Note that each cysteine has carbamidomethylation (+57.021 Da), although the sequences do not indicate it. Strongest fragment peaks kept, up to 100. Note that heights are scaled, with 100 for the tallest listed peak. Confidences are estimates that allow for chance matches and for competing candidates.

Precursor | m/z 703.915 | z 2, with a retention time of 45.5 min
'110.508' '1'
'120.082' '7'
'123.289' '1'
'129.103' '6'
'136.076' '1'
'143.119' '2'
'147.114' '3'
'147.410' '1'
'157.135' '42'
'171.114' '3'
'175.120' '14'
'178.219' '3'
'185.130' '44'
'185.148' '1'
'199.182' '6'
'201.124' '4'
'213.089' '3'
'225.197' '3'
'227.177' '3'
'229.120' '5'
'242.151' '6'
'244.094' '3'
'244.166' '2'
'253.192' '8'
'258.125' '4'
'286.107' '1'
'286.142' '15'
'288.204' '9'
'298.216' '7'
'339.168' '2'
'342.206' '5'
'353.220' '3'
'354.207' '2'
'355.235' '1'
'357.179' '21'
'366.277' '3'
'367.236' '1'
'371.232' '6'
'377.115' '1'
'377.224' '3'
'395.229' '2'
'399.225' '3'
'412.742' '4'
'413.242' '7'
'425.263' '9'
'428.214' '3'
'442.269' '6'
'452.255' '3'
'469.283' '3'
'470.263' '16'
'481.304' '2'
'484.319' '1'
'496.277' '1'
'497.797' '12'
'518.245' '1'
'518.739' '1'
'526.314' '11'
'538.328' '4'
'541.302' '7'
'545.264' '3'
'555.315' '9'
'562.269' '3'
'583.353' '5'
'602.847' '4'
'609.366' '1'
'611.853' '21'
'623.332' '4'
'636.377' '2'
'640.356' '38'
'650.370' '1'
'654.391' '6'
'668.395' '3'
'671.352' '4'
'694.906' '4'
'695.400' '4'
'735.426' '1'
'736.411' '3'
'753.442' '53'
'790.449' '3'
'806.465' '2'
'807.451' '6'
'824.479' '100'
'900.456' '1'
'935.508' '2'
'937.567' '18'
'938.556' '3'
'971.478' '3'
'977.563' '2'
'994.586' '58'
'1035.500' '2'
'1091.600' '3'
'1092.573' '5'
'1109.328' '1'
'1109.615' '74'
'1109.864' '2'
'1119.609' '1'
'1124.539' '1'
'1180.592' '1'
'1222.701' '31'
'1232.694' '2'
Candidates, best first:
- ALLDGLALNTHLR, 99%
Modified residues: none | Chemical formula: C62H107N19O18 | Share of listed intensity explained: 85% | Order taken from the database: none
Peaks accounted for:
int. GL-CO: 143.119
a2: 157.135
int. GL: 171.114
y1: 175.120
b2: 185.130
int. LL-CO: 199.182
int. LD-CO: 201.124
int. LL: 227.177
int. LD: 229.120
int. GLA: 242.151
int. LDG: 286.142
y2: 288.204
b3: 298.216
int. LLD: 342.206
int. GLAL: 355.235
int. DGLA: 357.179
y6++: 377.224
b4-H2O: 395.229
int. LLDG: 399.225
y7++: 412.742
b4: 413.242
y3: 425.263
a5: 442.269
b5-H2O: 452.255
y8++: 469.283
b5: 470.263
y9++: 497.797
y4: 526.314
y10++: 555.315
b6: 583.353
y11-H2O++: 602.847
y11++: 611.853
y5-NH3: 623.332
b7-H2O: 636.377
y5: 640.356
b7: 654.391
y12++: 668.395
precursor-H2O++: 694.906
precursor-NH3++: 695.400
y6-H2O: 735.426
y6-NH3: 736.411
y6: 753.442
y7-H2O: 806.465
y7-NH3: 807.451
y7: 824.479
y8: 937.567
y8 isotope: 938.556
y9-NH3: 977.563
y9: 994.586
y10-H2O: 1091.600
y10: 1109.615
y11: 1222.701

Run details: The mass spectrometer used was Orbitrap Fusion ETD, with HCD as the fragmentation method. Source: synthetic peptides.